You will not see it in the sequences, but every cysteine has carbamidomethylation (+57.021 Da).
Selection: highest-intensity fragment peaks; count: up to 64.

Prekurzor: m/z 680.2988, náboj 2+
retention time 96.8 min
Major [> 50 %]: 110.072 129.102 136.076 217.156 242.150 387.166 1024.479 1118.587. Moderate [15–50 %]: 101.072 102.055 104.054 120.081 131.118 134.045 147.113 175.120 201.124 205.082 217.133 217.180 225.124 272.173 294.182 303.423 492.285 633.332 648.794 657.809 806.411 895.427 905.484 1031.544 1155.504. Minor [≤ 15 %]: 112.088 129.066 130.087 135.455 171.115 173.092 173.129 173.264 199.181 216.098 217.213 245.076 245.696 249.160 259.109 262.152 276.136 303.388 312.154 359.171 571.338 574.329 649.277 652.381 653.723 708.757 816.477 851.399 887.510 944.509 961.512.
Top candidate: KTQQFFDEMAD
Certainty: firm, 99%
Other contenders: none close
Modified residues: none
Elemental formula: C59H86N14O21S
Matched intensity: 21%
Bonds covered: 5 of 10
From protein: V-type proton ATPase 116 kDa subunit a 1 (ATP6V0A1, Q93050)
Protein positions: 134-144
Organism: Homo sapiens
Stretches of unproven order: K1-F5, F6-D7
Explained peaks:
mz,ion
101.072,immonium Q
102.055,immonium E
104.054,immonium M
120.081,immonium F
134.045,y1
205.082,y2
633.332,b5
895.427,b7
1024.479,b8
1155.504,b9

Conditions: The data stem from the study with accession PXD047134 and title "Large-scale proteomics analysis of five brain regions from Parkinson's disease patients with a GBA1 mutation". The sample originates from Homo sapiens. Sample details: material: brain tissue; clinical group: idiopathic Parkinson's disease. The digestion used trypsin. The spectra come from Q Exactive HF, and fragmentation was by HCD.